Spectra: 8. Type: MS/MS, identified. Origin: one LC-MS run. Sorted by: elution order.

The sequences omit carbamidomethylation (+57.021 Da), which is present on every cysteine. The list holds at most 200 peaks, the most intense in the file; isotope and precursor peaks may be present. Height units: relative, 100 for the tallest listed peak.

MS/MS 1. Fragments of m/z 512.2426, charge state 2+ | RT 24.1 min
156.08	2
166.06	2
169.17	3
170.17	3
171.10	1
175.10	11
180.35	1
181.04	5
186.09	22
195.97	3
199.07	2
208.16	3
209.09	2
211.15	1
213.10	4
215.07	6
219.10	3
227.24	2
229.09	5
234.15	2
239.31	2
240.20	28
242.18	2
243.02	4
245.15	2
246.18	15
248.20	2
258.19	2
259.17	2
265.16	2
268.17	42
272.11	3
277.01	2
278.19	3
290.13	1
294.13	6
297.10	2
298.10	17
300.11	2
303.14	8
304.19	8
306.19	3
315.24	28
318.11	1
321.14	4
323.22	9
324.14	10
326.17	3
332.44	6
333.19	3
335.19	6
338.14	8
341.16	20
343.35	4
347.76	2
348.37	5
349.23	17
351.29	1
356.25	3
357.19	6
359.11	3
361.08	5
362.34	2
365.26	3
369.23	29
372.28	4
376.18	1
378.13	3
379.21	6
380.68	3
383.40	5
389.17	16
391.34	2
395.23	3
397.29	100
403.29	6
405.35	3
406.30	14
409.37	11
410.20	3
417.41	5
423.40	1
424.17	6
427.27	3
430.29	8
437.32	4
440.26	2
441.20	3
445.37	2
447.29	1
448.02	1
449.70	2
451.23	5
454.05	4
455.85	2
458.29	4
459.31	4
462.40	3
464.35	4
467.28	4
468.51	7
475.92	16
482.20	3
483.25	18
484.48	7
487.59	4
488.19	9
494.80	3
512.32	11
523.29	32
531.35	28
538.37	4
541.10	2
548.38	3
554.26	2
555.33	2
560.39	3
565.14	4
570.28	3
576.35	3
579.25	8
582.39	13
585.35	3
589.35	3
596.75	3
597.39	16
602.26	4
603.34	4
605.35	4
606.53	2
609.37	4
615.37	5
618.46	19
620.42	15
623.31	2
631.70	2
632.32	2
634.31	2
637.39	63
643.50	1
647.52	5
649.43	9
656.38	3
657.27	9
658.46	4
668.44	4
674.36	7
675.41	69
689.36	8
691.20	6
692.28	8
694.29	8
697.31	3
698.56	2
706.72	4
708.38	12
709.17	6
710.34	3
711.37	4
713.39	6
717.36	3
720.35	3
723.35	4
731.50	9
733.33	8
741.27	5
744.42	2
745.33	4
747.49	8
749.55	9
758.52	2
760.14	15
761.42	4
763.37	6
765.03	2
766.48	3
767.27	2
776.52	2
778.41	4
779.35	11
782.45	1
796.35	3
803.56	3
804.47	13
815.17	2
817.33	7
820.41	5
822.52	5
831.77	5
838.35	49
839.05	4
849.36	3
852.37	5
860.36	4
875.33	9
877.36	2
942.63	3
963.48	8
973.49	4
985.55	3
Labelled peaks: [(315.24, "y3+"), (430.29, "y4+"), (531.35, "y5+"), (618.46, "y6+"), (675.41, "y7+"), (338.14, "y7++"), (838.35, "y8+"), (186.09, "b2+"), (349.23, "b3+"), (406.30, "b4+"), (820.41, "y8-H2O+"), (169.17, "b2-NH3+"), (389.17, "b4-NH3+"), (576.35, "b6-H2O+"), (692.28, "b7-NH3+"), (860.36, "b9-NH3+")]
Suggested sequence: ANYGSTDPAK (99%)
Measured neutral mass: 1022.471 Da; Residues whose order the peaks leave open: A1-N2, P8-K10

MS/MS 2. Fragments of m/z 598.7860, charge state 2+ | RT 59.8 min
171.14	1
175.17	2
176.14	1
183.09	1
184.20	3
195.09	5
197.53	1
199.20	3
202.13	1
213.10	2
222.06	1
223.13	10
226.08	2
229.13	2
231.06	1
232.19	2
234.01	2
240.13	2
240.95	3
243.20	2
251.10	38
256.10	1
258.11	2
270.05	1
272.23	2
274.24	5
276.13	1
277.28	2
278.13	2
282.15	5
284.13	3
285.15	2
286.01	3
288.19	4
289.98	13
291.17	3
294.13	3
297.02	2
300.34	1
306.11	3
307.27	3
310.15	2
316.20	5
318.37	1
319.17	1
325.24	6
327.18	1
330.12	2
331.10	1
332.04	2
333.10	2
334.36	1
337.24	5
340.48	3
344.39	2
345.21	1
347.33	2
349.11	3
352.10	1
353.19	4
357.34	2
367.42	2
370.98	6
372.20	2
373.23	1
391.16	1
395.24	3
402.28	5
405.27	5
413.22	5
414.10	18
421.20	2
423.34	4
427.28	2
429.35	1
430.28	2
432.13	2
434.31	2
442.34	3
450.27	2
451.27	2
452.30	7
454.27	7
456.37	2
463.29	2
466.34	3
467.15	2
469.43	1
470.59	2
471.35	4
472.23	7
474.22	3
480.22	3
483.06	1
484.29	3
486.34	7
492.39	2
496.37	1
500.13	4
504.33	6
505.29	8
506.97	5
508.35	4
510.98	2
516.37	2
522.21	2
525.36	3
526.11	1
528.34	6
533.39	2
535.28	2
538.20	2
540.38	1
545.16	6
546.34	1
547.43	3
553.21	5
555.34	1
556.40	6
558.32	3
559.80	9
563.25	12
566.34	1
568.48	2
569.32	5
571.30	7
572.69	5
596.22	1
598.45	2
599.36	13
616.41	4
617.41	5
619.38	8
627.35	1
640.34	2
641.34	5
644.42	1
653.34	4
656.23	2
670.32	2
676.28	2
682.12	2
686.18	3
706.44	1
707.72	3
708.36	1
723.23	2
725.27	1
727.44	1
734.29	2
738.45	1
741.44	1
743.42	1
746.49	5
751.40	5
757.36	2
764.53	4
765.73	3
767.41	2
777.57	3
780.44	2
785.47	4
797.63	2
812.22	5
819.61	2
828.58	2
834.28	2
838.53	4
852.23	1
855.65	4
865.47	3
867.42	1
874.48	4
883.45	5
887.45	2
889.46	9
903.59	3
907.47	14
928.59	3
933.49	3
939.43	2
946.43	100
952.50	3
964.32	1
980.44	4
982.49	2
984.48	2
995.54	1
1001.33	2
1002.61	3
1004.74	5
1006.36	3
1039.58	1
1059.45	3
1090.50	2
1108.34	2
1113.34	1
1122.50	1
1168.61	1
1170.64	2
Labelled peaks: [(289.98, "y2+"), (405.27, "y3+"), (619.38, "y5+"), (734.29, "y6+"), (946.43, "y8+"), (1059.45, "y9+"), (251.10, "b2+"), (463.29, "b4+"), (907.47, "b8+"), (889.46, "b8-H2O+"), (223.13, "a2+")]
Suggested sequence: HLPDDITDDR (98%)
Measured neutral mass: 1195.557 Da; Residues whose order the peaks leave open: P3-D4, I6-T7, D9-R10

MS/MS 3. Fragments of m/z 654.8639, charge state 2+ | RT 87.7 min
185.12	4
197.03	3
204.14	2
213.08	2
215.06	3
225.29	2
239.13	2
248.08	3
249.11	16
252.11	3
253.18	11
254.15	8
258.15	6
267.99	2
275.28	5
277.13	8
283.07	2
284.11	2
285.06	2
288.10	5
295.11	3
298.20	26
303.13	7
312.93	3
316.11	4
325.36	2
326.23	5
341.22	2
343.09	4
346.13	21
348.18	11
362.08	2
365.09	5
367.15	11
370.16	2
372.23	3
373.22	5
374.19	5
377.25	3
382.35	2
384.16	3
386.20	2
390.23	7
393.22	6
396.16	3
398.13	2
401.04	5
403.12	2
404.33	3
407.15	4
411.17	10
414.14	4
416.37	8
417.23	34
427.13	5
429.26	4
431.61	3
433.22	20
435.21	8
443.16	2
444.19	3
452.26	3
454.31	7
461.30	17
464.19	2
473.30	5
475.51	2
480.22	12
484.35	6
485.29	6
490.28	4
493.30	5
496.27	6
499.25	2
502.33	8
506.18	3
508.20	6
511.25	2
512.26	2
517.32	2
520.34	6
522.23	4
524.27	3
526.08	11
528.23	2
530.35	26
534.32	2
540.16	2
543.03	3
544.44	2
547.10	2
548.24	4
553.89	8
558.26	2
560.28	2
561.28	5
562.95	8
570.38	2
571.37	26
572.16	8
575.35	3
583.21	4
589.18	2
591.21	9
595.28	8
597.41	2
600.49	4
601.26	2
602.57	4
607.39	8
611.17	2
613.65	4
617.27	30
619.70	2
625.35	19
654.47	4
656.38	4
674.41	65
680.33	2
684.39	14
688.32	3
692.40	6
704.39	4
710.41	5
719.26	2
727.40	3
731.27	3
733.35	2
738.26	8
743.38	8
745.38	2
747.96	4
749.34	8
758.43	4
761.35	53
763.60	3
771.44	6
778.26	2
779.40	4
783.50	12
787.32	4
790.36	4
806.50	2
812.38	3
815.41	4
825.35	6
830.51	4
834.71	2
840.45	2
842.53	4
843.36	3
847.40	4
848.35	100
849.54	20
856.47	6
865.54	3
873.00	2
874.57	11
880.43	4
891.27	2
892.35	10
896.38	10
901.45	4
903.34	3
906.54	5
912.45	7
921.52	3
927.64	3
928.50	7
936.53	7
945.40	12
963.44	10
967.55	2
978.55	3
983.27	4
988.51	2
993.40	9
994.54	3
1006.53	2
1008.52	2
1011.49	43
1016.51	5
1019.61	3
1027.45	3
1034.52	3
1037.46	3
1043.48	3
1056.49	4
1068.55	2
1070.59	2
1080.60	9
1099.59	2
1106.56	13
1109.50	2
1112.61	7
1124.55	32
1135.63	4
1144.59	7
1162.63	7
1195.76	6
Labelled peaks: [(346.13, "y3+"), (417.23, "y4+"), (530.35, "y5+"), (617.27, "y6+"), (674.41, "y7+"), (761.35, "y8+"), (848.35, "y9+"), (1011.49, "y10+"), (1124.55, "y11+"), (562.95, "y11++"), (185.12, "b2+"), (298.20, "b3+"), (461.30, "b4+"), (548.24, "b5+"), (692.40, "b7+"), (779.40, "b8+"), (892.35, "b9+"), (963.44, "b10+"), (1034.52, "b11+"), (1162.63, "b12+"), (258.15, "y2-NH3+"), (743.38, "y8-H2O+"), (993.40, "y10-H2O+"), (1106.56, "y11-H2O+"), (945.40, "b10-H2O+"), (1016.51, "b11-H2O+"), (1144.59, "b12-H2O+"), (433.22, "a4+"), (520.34, "a5+"), (849.54, "y9+ isotope")]
Suggested sequence: IALYSSGSIAAQK (99%)
Measured neutral mass: 1307.713 Da; Residues whose order the peaks leave open: I1-A2

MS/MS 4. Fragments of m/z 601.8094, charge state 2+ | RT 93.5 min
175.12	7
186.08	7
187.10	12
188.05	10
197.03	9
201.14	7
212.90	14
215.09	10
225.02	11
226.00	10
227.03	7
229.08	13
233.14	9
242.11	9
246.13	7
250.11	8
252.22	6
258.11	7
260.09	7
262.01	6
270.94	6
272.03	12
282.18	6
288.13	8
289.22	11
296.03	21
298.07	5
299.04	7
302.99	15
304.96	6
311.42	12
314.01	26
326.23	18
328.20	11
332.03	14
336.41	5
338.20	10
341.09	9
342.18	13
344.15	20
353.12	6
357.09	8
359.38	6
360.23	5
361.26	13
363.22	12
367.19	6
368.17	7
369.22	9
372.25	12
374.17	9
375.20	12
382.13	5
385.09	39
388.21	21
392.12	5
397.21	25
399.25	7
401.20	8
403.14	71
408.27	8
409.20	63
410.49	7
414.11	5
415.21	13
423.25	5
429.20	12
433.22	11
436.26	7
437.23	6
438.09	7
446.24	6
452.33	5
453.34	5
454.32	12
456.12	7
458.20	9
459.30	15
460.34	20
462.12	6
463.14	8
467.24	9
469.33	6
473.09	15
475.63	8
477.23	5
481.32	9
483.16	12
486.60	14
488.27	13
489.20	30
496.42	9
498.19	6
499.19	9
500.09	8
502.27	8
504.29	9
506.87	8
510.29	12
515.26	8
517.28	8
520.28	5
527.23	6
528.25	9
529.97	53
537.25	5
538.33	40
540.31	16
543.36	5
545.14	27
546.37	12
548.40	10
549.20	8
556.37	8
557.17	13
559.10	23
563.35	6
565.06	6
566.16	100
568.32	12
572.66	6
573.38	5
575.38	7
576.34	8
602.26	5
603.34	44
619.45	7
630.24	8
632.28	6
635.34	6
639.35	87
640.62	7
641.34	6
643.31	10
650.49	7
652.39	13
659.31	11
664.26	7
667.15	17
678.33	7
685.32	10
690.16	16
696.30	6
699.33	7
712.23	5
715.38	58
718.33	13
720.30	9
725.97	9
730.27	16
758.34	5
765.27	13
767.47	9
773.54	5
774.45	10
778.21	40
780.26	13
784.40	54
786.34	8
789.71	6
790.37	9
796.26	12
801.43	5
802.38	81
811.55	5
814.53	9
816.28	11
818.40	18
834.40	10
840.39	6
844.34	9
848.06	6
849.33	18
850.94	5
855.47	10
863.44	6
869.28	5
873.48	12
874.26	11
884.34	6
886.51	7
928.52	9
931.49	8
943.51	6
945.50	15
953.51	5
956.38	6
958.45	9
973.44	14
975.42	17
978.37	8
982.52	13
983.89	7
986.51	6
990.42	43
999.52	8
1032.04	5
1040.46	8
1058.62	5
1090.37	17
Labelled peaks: [(175.12, "y1+"), (357.09, "a4+"), (272.03, "b3+ or y2+"), (385.09, "y3+ or b4+"), (545.14, "y4+ or b5+"), (818.40, "y6+ or b7+"), (931.49, "y7+ or b8+")]
Suggested sequence: SPSLCLCLPR (90%)
Species: Leishmania donovani; Measured neutral mass: 1201.604 Da; Residues whose order the peaks leave open: S1-P9

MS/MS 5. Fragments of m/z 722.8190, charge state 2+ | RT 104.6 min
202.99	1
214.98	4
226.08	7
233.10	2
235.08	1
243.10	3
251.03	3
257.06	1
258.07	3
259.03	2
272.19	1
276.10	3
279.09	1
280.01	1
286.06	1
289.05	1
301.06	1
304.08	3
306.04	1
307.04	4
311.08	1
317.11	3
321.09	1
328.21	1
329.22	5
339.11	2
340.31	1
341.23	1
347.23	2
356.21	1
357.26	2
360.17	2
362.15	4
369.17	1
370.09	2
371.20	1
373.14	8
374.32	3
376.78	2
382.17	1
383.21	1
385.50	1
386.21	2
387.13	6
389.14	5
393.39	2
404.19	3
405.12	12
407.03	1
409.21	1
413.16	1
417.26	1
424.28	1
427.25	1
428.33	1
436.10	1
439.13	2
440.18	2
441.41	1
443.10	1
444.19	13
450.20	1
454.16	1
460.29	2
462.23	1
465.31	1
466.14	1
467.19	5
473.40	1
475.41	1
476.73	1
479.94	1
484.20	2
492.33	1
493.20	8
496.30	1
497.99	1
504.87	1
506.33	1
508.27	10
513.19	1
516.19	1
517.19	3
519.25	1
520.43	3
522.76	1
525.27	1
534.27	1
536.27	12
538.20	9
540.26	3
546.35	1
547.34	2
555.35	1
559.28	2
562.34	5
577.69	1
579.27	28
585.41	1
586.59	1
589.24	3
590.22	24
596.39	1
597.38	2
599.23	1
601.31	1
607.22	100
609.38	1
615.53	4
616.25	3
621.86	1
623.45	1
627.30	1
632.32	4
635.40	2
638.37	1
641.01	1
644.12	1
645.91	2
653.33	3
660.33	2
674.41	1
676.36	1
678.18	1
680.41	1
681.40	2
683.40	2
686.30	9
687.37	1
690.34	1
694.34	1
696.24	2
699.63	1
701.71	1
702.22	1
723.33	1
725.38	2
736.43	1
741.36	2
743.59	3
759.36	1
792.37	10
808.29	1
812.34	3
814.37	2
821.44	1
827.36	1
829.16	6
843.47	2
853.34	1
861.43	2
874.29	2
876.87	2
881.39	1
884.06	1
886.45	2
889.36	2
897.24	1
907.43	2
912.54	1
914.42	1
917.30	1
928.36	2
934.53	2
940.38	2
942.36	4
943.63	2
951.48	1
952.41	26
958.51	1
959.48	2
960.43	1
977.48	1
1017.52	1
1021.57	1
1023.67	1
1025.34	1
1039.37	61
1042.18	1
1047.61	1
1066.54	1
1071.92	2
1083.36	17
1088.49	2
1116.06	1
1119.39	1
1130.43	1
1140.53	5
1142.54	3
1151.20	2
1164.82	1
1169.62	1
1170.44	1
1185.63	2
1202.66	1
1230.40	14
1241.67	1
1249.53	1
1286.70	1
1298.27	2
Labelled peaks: [(276.10, "y2+"), (404.19, "y3+"), (517.19, "y4+"), (632.32, "y5+"), (792.37, "y6+"), (952.41, "y7+"), (1083.36, "y8+"), (1230.40, "y9+"), (214.98, "b2+"), (362.15, "b3+"), (493.20, "b4+"), (653.33, "b5+"), (258.07, "y2-H2O+"), (387.13, "y3-NH3+"), (607.22, "y9-H2O++")]
Suggested sequence: TIFMCCDIQEK (95%)
Measured neutral mass: 1443.623 Da; Residues whose order the peaks leave open: T1-I2, E10-K11

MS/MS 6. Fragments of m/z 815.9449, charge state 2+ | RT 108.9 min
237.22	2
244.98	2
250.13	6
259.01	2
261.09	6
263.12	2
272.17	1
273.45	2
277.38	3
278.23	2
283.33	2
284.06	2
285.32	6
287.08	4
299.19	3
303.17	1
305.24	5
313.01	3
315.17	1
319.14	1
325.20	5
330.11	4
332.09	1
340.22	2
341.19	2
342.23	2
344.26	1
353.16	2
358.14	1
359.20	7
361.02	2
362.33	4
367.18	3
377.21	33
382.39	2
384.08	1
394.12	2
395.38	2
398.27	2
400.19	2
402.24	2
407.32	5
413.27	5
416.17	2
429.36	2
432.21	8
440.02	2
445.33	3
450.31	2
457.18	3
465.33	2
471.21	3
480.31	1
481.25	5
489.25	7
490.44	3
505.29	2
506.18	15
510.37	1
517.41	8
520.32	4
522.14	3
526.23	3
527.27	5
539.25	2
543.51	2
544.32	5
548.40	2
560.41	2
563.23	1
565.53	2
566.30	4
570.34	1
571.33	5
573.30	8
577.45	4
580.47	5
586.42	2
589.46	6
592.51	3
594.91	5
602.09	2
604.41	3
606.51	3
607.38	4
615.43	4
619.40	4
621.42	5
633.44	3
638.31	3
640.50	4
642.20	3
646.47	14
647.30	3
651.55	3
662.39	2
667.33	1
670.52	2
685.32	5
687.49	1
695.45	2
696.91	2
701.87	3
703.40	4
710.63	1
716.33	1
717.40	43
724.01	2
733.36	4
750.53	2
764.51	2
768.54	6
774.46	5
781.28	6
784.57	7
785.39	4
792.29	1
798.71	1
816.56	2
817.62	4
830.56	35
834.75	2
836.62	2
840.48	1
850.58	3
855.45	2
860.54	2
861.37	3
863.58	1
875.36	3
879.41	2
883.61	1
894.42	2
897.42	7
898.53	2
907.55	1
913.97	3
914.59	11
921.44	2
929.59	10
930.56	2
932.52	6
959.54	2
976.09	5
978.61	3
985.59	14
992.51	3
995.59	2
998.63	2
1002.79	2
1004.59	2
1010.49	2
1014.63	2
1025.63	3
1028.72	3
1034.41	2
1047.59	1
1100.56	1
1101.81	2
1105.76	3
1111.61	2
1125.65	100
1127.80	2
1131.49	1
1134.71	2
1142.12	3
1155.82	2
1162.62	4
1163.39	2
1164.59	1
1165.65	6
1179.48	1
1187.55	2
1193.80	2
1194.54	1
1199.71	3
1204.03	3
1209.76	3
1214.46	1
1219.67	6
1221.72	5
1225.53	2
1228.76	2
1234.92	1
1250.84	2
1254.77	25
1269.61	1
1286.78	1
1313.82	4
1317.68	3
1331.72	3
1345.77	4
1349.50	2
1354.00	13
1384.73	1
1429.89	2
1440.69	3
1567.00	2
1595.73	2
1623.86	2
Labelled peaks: [(646.47, "y6+"), (717.40, "y7+"), (830.56, "y8+"), (929.59, "y9+"), (1028.72, "y10+"), (1125.65, "y11+"), (1254.77, "y12+"), (1354.00, "y13+"), (377.21, "b3+"), (506.18, "b4+"), (914.59, "b8+"), (985.59, "b9+"), (261.09, "b2-NH3+"), (489.25, "b4-NH3+"), (685.32, "b6-NH3+"), (1165.65, "b11-H2O+"), (250.13, "a2+"), (490.44, "b4-NH3+ isotope"), (647.30, "y6+ isotope"), (930.56, "y9+ isotope")]
Suggested sequence: NYVEPVVIAPTETAK (99%)
Measured neutral mass: 1629.875 Da; Residues whose order the peaks leave open: N1-Y2, P10-K15

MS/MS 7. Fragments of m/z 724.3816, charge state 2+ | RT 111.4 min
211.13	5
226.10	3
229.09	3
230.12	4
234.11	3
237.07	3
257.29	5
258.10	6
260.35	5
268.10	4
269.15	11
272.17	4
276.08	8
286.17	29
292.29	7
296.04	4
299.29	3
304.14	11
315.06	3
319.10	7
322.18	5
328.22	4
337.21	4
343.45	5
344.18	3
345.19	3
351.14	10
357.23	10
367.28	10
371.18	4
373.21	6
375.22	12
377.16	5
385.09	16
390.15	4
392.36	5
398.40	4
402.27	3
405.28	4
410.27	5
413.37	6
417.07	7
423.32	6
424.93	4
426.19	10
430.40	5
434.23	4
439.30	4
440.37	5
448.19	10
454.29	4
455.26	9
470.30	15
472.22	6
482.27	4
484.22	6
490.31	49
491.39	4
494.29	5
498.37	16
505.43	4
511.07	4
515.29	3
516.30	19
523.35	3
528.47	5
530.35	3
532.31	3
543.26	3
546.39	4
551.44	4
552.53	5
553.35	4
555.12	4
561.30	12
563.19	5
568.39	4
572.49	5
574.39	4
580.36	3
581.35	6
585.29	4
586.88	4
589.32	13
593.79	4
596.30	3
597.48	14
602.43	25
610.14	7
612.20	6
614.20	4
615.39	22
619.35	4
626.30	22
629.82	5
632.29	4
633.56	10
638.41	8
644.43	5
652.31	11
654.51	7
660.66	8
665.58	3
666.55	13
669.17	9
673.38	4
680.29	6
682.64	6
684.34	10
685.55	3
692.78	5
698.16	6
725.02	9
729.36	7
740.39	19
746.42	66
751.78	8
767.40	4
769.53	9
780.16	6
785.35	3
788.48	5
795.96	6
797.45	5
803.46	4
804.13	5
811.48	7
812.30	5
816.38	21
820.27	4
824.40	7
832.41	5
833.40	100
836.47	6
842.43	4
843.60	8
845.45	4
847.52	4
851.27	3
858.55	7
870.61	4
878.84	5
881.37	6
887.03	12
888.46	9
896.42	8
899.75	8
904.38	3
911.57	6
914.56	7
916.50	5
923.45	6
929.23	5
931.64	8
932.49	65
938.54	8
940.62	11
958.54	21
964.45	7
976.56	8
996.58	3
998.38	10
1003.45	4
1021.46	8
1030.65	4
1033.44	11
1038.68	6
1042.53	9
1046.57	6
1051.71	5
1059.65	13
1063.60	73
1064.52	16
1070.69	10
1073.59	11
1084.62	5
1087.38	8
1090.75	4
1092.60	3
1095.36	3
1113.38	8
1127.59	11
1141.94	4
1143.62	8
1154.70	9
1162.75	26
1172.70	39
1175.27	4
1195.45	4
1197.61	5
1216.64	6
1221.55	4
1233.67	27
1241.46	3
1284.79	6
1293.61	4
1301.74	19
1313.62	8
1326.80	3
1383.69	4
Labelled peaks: [(276.08, "y2+"), (375.22, "y3+"), (490.31, "y4+"), (561.30, "y5+"), (632.29, "y6+"), (746.42, "y7+"), (833.40, "y8+"), (932.49, "y9+"), (1063.60, "y10+"), (1162.75, "y11+"), (1233.67, "y12+"), (286.17, "b3+"), (516.30, "b5+"), (615.39, "b6+"), (958.54, "b10+"), (1073.59, "b11+"), (1172.70, "b12+"), (1301.74, "b13+"), (729.36, "y7-NH3+"), (1216.64, "y12-NH3+"), (367.28, "b4-H2O+"), (498.37, "b5-H2O+"), (684.34, "b7-H2O+"), (940.62, "b10-H2O+"), (1154.70, "b12-H2O+"), (357.23, "y3-H2O+ or a4+"), (816.38, "b8+ or y8-NH3+"), (491.39, "y4+ isotope"), (1064.52, "y10+ isotope")]
Suggested sequence: TIAVMVSNAADVEK (99%)
Measured neutral mass: 1446.749 Da; Residues whose order the peaks leave open: T1-I2

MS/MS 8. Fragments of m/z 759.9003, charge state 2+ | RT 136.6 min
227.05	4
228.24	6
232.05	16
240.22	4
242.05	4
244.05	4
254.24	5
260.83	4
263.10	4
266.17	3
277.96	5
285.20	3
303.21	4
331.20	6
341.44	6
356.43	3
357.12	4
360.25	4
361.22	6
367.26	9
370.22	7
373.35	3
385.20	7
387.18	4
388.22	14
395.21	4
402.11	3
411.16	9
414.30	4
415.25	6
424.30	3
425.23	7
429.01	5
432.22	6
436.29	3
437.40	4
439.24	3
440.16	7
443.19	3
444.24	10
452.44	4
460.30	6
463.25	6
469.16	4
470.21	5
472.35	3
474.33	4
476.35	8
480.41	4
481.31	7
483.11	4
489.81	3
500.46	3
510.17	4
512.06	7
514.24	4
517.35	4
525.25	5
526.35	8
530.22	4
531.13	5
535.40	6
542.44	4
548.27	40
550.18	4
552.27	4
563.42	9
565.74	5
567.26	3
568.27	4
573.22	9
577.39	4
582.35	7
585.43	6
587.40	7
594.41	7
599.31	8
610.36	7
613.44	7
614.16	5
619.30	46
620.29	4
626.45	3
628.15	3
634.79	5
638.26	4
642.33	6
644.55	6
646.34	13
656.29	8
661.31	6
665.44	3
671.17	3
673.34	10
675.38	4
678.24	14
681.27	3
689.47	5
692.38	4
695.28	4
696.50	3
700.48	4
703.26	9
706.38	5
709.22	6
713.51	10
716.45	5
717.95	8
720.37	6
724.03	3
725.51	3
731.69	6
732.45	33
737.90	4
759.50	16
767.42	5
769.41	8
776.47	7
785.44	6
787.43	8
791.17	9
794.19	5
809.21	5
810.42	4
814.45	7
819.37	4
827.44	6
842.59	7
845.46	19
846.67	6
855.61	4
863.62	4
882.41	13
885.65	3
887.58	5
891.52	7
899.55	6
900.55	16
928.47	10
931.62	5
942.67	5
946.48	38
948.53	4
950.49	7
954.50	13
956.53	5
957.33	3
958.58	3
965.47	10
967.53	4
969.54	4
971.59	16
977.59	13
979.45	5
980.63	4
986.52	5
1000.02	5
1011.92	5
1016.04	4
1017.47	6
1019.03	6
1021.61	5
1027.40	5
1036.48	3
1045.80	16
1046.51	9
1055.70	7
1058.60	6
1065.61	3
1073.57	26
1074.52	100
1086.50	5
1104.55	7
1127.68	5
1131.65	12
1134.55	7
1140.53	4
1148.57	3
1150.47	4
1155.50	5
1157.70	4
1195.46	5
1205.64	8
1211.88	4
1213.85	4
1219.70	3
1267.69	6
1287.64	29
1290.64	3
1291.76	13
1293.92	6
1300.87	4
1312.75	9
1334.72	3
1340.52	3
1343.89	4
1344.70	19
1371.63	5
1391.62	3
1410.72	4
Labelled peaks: [(232.05, "y2+"), (331.20, "y3+"), (388.22, "y4+"), (548.27, "y5+"), (619.30, "y6+"), (732.45, "y7+"), (845.46, "y8+"), (946.48, "y9+"), (1205.64, "y11+"), (1334.72, "y12+"), (573.22, "b5+"), (787.43, "b7+"), (900.55, "b8+"), (971.59, "b9+"), (1131.65, "b10+"), (1287.64, "b12+"), (1344.70, "b13+"), (928.47, "y9-H2O+"), (656.29, "b6-H2O+"), (769.41, "b7-H2O+"), (882.41, "b8-H2O+"), (646.34, "a6+"), (620.29, "y6+ isotope")]
Suggested sequence: AIECVTLLACGVGR (99%)
Measured neutral mass: 1517.786 Da; Residues whose order the peaks leave open: A1-I2, C4-V5

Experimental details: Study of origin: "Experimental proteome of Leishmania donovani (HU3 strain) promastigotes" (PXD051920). Material from Leishmania donovani was analysed. The proteins were cleaved with trypsin. Tandem mass spectra were obtained on LTQ Orbitrap Velos. Fragment masses are of low resolution, good to about 0.5 m/z.